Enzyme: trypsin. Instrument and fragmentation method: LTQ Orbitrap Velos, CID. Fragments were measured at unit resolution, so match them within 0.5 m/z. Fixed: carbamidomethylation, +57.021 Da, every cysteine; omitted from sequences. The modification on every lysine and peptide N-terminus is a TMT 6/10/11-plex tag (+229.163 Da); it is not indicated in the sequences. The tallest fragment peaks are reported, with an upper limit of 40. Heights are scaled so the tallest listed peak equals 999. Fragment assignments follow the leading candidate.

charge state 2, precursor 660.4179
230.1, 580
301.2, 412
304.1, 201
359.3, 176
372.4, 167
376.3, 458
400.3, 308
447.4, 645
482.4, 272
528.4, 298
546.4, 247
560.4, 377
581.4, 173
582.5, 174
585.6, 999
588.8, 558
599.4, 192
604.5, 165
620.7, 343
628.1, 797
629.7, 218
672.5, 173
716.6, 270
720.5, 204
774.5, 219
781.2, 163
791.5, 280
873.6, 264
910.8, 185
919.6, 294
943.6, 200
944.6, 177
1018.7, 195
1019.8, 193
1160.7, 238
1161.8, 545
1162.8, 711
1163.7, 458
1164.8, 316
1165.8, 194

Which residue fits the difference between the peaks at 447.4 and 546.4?
Delta = 99.0; match: valine (V) (residue mass 99.1).

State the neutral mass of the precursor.
1318.821 Da, from (m/z − 1.00728) × 2.

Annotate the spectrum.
[(376.3, "y1 +K"), (447.4, "y2 +A"), (546.4, "y3 +V"), (716.6, "y5 +GL"), (301.2, "b1 +A"), (604.5, "b4 +TTT"), (774.5, "b6 +GL"), (873.6, "b7 +V"), (944.6, "b8 +A"), (528.4, "y3-H2O")]

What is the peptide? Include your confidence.
ATTTGLVAK - very strong, 99%